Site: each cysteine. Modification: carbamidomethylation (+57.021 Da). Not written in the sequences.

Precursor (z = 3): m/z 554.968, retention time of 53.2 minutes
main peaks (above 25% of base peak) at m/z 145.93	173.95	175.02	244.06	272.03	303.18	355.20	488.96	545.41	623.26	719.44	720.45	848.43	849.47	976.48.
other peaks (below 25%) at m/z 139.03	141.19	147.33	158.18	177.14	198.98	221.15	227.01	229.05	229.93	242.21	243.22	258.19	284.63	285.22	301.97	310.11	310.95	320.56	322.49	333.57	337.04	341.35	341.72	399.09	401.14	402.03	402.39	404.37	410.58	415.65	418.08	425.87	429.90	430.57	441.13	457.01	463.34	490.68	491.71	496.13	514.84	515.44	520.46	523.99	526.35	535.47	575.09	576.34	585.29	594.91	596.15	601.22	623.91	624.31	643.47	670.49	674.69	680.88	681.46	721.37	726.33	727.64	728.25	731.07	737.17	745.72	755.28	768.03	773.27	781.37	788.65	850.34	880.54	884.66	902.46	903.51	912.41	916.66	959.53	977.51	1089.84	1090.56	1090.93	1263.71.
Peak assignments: 175.02 = y1 | 303.18 = y2 | 515.44 = y4 | 719.44 = y6 | 848.43 = y7 | 976.48 = y8 | 488.96 = y8^2 | 545.41 = y9^2 | 594.91 = y10^2 | 623.26 = y11^2 | 745.72 = y13^2 | 173.95 = b1 | 418.08 = b3 | 145.93 = a1 | 680.88 = y12^2 or b12^2 | 849.47 = y7+i
Rank 1: [+42.0106]-MEDGVLKEGFLVKR, secure, 99%
Molecular formula: C74H123N19O22S
Calculated mass: 1661.8811 Da
Matched intensity: 34%
Source protein: Pleckstrin-2 (PLEK2, Q9NYT0)
Organism: Homo sapiens
Neutral mass: 1661.882 Da
Order not fixed by the main ion series: E2-D3, G9-F10, L11-V12

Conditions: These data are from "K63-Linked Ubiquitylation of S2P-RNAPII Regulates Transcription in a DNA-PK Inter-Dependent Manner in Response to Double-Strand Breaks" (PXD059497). Organism(s): Homo sapiens. Conditions of this sample: strain: U2OS; material: cell lysate immunoprecipitate; treatment: neocarzinostatin; time: 30 min; antibody: S2P-RNAPII; extract: immunoprecipitation, on-bead digestion. Digest: trypsin. The instrument was Orbitrap Fusion Lumos, and the fragmentation method was HCD. Low-resolution MS/MS; allow 0.5 m/z on fragment masses.